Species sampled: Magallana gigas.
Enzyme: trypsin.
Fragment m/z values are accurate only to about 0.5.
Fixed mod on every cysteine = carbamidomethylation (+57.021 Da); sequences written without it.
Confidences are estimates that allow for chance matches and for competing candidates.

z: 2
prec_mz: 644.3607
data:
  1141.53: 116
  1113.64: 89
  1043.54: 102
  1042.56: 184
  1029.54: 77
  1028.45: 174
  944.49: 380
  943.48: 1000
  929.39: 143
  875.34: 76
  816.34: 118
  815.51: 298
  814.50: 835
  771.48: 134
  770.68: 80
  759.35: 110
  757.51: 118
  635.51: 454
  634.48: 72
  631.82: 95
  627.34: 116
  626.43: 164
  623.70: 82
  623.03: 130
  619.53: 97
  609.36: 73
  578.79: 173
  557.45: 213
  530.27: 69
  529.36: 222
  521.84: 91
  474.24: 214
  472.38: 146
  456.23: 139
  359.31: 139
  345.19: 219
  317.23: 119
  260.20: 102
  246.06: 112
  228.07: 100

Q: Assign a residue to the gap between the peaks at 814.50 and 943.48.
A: The peaks are 128.98 apart, matching glutamate (E) with residue mass 129.04.

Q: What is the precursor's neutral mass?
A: The m/z less the proton mass (1.00728), all multiplied by 2, is 1286.707 Da.

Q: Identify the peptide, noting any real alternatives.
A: SSAVEGDLGLVLK 0.99

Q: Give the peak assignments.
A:
mz,ion
260.20,y2
359.31,y3
472.38,y4
529.36,y5
757.51,y7
814.50,y8
943.48,y9
1042.56,y10
521.84,y10^2
1113.64,y11
557.45,y11^2
246.06,b3
345.19,b4
474.24,b5
759.35,b8
929.39,b10
1028.45,b11
1141.53,b12
228.07,b3-H2O
456.23,b5-H2O
317.23,a4
635.51,parent-H2O^2
530.27,y5 isotope
815.51,y8 isotope
944.49,y9 isotope
1029.54,b11 isotope
1043.54,y10 isotope

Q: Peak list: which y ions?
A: y2, y3, y4, y5, y7, y8, y9, y10 and y11.